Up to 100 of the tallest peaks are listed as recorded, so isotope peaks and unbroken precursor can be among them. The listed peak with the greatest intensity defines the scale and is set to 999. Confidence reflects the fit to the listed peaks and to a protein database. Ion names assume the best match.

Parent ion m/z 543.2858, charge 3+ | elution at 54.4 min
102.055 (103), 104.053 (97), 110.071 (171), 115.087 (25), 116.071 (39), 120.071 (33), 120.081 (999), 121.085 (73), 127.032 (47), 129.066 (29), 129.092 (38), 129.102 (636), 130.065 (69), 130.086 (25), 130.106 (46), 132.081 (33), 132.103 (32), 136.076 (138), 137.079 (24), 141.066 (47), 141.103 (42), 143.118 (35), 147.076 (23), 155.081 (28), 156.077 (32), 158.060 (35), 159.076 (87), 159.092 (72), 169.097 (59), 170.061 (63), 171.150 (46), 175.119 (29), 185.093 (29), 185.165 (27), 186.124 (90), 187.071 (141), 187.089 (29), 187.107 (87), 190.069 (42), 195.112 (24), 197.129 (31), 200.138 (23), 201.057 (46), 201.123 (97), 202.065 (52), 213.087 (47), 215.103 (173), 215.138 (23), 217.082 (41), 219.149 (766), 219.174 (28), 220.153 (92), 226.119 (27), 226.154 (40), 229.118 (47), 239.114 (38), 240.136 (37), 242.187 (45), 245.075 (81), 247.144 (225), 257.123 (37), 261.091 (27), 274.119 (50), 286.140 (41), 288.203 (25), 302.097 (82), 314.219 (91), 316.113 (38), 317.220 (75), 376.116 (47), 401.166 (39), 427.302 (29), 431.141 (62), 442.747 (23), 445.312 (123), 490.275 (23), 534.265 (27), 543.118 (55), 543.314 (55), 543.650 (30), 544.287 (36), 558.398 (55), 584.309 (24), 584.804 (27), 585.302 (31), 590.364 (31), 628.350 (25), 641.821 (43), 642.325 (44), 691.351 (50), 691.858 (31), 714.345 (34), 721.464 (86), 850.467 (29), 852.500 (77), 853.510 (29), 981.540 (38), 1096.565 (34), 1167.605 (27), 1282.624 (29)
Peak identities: 132.103 = y1+ +L; 317.220 = y3+ +GK; 445.312 = y4+ +K; 558.398 = y5+ +L; 721.464 = y6+ +Y; 852.500 = y7+ +M; 981.540 = y8+ +E; 1096.565 = y9+ +D; 1167.605 = y10+ +A; 584.309 = y10++; 1282.624 = y11+ +D; 641.821 = y11++; 691.351 = y12++ +V; 247.144 = b2+ +FV; 242.187 = y2-H2O+; 427.302 = y4-H2O+; 219.149 = a2+; 159.076 = DA-CO internal; 186.124 = KG internal; 187.071 = DA internal; 187.107 = VD-CO internal; 215.103 = VD internal; 217.082 = DE-CO internal; 245.075 = DE internal; 261.091 = EM internal; 286.140 = VDA internal; 302.097 = DAD internal; 314.219 = KGK internal; 316.113 = ADE internal; 376.116 = DEM internal; 401.166 = VDAD internal; 431.141 = DADE internal; 102.055 = imm(E); 104.053 = imm(M); 120.081 = imm(F); 136.076 = imm(Y); 121.085 = imm(F) 13C; 137.079 = imm(Y) 13C; 220.153 = a2+ 13C; 642.325 = y11++ 13C; 691.858 = y12++ 13C; 853.510 = y7+ 13C
Candidate: FVVDADEMYLKGKL
Certainty: 0.99
Close rivals: none in contention
Formula: C75H118N16O22S
Calculated mass: 1626.8327 Da
Share of listed intensity explained: 61%
Bonds covered: 11 of 13
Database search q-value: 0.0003

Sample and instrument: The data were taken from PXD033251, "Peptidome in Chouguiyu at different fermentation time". The sample analysed here came from Siniperca chuatsi. Recorded for this sample: material: fermented fish (Chouguiyu); treatment: spontaneous fermentation; time: 8 days fermentation; extract: peptide extract (0.01 M HCl, ethanol deproteinised). The peptides were measured without protease digestion. The instrument in this experiment was Q Exactive HF; ions were fragmented by HCD.